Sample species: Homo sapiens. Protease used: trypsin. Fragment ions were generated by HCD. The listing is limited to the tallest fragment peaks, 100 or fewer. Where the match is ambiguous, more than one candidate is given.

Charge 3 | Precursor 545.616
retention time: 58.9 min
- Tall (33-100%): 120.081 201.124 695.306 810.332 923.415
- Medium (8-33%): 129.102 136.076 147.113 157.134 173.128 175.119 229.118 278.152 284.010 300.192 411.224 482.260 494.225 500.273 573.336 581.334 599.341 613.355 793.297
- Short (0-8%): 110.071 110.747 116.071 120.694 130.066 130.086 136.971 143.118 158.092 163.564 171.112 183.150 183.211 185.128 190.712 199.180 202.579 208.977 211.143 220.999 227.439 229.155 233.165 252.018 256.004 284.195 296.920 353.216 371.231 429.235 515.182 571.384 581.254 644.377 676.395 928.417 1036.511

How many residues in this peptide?
Number of residues: 15.

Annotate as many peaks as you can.
147.113	y1 +K
278.152	y2 +M
494.225	y4 +SE
581.254	y5 +S
695.306	y6 +N
810.332	y7 +N(deam)
923.415	y8 +L
229.118	b2 +VE
429.235	b4 +SL
599.341	b6 +VA
129.102	y1-H2O
130.086	y1-NH3
793.297	y7-NH3
411.224	b4-H2O
581.334	b6-H2O
201.124	a2
143.118	int VA-CO
157.134	int AL-CO
171.112	int VA
185.128	int AL
284.195	int LVA
300.192	int SLV
371.231	int SLVA

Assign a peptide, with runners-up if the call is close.
VESLVALLN(deam)NSSEMK (95%)

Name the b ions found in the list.
b2, b4 and b6.

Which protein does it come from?
Mediator of RNA polymerase II transcription subunit 24 (MED24, O75448), residues 554 to 568.